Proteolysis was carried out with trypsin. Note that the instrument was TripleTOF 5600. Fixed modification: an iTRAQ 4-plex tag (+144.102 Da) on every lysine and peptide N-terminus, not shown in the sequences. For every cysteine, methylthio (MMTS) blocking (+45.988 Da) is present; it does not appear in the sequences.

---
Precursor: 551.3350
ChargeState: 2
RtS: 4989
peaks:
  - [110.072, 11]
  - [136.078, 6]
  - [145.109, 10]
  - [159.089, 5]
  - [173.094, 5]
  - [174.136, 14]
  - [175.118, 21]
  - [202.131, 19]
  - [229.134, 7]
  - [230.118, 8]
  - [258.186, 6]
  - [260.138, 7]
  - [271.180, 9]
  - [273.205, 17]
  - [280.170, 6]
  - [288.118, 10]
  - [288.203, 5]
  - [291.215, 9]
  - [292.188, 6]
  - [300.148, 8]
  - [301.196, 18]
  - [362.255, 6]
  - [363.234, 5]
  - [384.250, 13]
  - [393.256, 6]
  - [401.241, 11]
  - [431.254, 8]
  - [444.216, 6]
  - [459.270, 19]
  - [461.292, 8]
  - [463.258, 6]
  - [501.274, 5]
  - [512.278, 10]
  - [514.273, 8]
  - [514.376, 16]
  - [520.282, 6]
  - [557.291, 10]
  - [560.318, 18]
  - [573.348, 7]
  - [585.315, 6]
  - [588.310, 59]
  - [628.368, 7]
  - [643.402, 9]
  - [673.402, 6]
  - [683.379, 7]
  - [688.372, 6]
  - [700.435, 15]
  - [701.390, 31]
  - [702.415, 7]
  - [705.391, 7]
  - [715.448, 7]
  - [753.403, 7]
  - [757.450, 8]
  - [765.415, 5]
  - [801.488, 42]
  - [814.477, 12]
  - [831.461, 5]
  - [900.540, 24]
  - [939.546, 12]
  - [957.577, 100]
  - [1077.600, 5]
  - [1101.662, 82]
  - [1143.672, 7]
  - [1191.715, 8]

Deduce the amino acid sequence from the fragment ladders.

The precursor's neutral mass is 1100.655 Da, given m/z 551.3350 and charge 2+.

y ladder, starting at 19.018 for water plus a proton, read from the C-terminus:
y1 175.118: +156.100 = R
y2 288.203: +113.085 = L/I
y4 514.376: +226.173 = a gap consistent with L/I + L/I
y5 643.402: +129.026 = E
y6 700.435: +57.033 = G
y7 801.488: +101.053 = T
y8 900.540: +99.052 = V
End of the y ladder to MH+: 201.12 = G with the terminal +144.10

From the N-terminus, the b series, with one proton (1.007) as its origin:
b1 202.131: +201.124 = G with the terminal +144.10
b2 301.196: +99.065 = V
b4 459.270: +158.074 = possibly A + S, or G + T
b5 588.310: +129.040 = E
b6 701.390: +113.080 = L/I
b7 814.477: +113.087 = L/I
From the last b ion to the whole peptide (MH+, less water): 269.18 = possibly L/I + R

The sequence assigned to this spectrum is GVTGELLLR, and its computed mass is 1100.668 Da. Telling L from I takes more than these masses.

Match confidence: 99%
Annotated peaks:
175.12 → y_1
288.20 → y_2
514.38 → y_4
643.40 → y_5
700.44 → y_6
801.49 → y_7
401.24 → y_7++
900.54 → y_8
202.13 → b_1
301.20 → b_2
459.27 → b_4
588.31 → b_5
701.39 → b_6
814.48 → b_7
271.18 → y_2-NH3
683.38 → b_6-H2O
174.14 → a_1
273.21 → a_2
560.32 → a_5
673.40 → a_6
288.12 → internal TGE
145.11 → whole tag